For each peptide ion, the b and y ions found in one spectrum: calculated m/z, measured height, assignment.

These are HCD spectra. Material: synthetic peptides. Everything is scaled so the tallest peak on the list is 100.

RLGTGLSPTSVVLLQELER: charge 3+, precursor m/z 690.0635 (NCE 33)
175.119[29] = y1
304.162[20] = y2
337.677[2] = y5(2+)
343.203[4] = b7(2+)
391.730[2] = b8(2+)
394.219[3] = y6(2+)
417.246[18] = y3
428.262[2] = b4
442.253[4] = b9(2+)
485.283[6] = b5
485.769[7] = b10(2+)
535.304[12] = b11(2+)
546.288[35] = y4
584.838[13] = b12(2+)
598.367[21] = b6
641.380[3] = b13(2+)
674.347[80] = y5
685.399[74] = b7
787.431[100] = y6
826.473[2] = b16(2+)
883.500[16] = b9
900.515[96] = y7
970.532[30] = b10
999.583[53] = y8
1069.600[42] = b11
1098.652[7] = y9
1168.668[24] = b12
1185.684[9] = y10
1281.753[9] = b13
1286.731[2] = y11
1394.837[2] = b14

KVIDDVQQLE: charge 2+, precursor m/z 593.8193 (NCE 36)
148.060[79] = y1
228.171[8] = b2
261.145[53] = y2
286.158[2] = b5(2+)
335.692[6] = b6(2+)
341.255[23] = b3
389.203[3] = y3
399.721[5] = b7(2+)
456.282[21] = b4
463.751[3] = b8(2+)
571.309[88] = b5
670.377[100] = b6
798.436[67] = b7
926.494[48] = b8
1039.578[2] = b9

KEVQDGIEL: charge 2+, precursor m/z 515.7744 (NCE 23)
132.102[44] = y1
258.145[2] = b2
261.145[22] = y2
329.164[5] = b6(2+)
357.213[7] = b3
385.706[5] = b7(2+)
450.227[12] = b8(2+)
485.272[7] = b4
546.277[3] = y5
600.299[7] = b5
657.320[31] = b6
674.336[4] = y6
770.404[100] = b7
773.404[1] = y7
899.447[91] = b8

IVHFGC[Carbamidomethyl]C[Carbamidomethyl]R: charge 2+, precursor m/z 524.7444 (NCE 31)
175.119[2] = y1
213.160[3] = b2
350.219[18] = b3
418.668[100] = y6(2+)
468.202[13] = y7(2+)
495.180[2] = y3
552.202[31] = y4
699.270[60] = y5
836.329[27] = y6
935.397[1] = y7

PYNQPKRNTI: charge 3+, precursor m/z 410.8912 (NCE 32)
132.102[7] = y1
233.150[2] = y2
261.123[9] = b2
364.724[15] = y6(2+)
375.166[8] = b3
428.754[2] = y7(2+)
485.775[24] = y8(2+)
499.762[2] = b8(2+)
503.225[3] = b4
503.294[14] = y4
550.286[3] = b9(2+)
567.307[62] = y9(2+)
631.389[10] = y5
728.441[100] = y6
856.500[12] = y7
970.543[5] = y8

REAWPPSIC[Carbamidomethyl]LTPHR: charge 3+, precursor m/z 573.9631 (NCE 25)
175.119[23] = y1
205.119[6] = y3(2+)
255.643[7] = y4(2+)
272.137[5] = b4(2+)
320.664[37] = b5(2+)
392.200[44] = y6(2+)
409.231[62] = y3
412.706[14] = b7(2+)
448.742[21] = y7(2+)
469.248[5] = b8(2+)
510.278[65] = y4
540.785[10] = y9(2+)
543.267[100] = b4
549.263[28] = b9(2+)
589.311[54] = y10(2+)
605.805[10] = b10(2+)
623.362[44] = y5
640.320[6] = b5
656.329[16] = b11(2+)
783.393[80] = y6
824.405[44] = b7
896.477[28] = y7
937.489[32] = b8
983.509[20] = y8
1080.562[26] = y9
1097.520[16] = b9

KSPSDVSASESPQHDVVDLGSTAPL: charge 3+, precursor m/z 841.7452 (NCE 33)
216.134[1] = b2
229.155[100] = y2
300.192[4] = y3
515.246[2] = b5
614.314[2] = b6
676.346[3] = y13(2+)
719.334[2] = b14(2+)
772.384[2] = b8
776.847[7] = b15(2+)
826.382[10] = b16(2+)
875.916[6] = b17(2+)
876.426[5] = y17(2+)
933.429[19] = b18(2+)
988.458[1] = b10
989.971[3] = b19(2+)
1018.482[3] = b20(2+)
1075.490[1] = b11
1148.040[2] = b23(2+)

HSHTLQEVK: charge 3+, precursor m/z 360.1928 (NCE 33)
147.113[100] = y1
181.582[22] = b3(2+)
225.098[31] = b2
232.106[27] = b4(2+)
246.181[65] = y2
352.677[25] = b6(2+)
362.157[16] = b3
375.224[14] = y3
417.199[7] = b7(2+)
463.205[17] = b4
503.282[12] = y4
576.289[11] = b5
616.366[10] = y5

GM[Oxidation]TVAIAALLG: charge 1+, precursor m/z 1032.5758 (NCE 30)
205.064[11] = b2
476.217[58] = b5
589.301[42] = b6
660.339[59] = b7
731.376[100] = b8
844.460[58] = b9

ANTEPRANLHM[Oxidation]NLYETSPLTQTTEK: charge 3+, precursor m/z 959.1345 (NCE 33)
147.113[29] = y1
186.087[19] = b2
276.155[19] = y2
377.203[19] = y3
478.251[38] = y4
552.781[81] = b10(2+)
553.290[43] = y10(2+)
606.309[38] = y5
626.299[48] = b11(2+)
669.331[29] = b6
683.320[90] = b12(2+)
707.357[38] = y6
739.862[57] = b13(2+)
740.369[38] = b7
821.394[33] = b14(2+)
854.411[62] = b8
917.494[100] = y8
967.496[100] = b9
1004.526[29] = y9
1104.554[52] = b10
1105.573[62] = y10
1234.616[33] = y11
1251.590[14] = b11
1397.679[57] = y12
1624.807[19] = y14

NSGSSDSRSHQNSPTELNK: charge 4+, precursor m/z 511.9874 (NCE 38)
147.113[60] = y1
202.082[37] = b2
259.104[2] = b3
261.156[97] = y2
351.195[36] = y6(2+)
374.240[57] = y3
481.207[3] = b14(3+)
499.918[4] = y13(3+)
503.282[43] = y4
538.261[12] = y14(3+)
567.271[5] = y15(3+)
572.242[22] = b11(2+)
596.282[19] = y16(3+)
604.330[47] = y5
615.289[9] = y17(3+)
701.383[100] = y6
749.374[10] = y13(2+)
788.415[24] = y7
850.403[12] = y15(2+)
893.919[4] = y16(2+)
902.458[17] = y8
1143.477[5] = b11

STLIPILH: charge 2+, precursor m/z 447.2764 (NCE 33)
156.077[61] = y1
189.087[28] = b2
240.152[11] = y4(2+)
269.161[68] = y2
302.171[11] = b3
382.245[9] = y3
479.298[100] = y4
592.382[21] = y5
705.466[8] = y6

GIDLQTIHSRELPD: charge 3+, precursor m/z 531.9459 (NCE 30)
171.113[20] = b2
231.098[42] = y2
286.140[10] = b3
344.182[3] = y3
427.212[4] = y7(2+)
483.256[2] = b9(2+)
483.754[2] = y8(2+)
534.278[6] = y9(2+)
598.307[15] = y10(2+)
629.325[3] = y5
654.849[17] = y11(2+)
712.362[100] = y12(2+)
716.357[10] = y6
853.416[23] = y7
965.505[3] = b9
966.500[8] = y8
1067.548[9] = y9
1195.607[3] = y10

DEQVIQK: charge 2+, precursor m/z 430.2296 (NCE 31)
147.113[75] = y1
245.077[85] = b2
275.171[97] = y2
373.135[83] = b3
388.255[100] = y3
472.204[30] = b4
487.324[84] = y4
615.382[65] = y5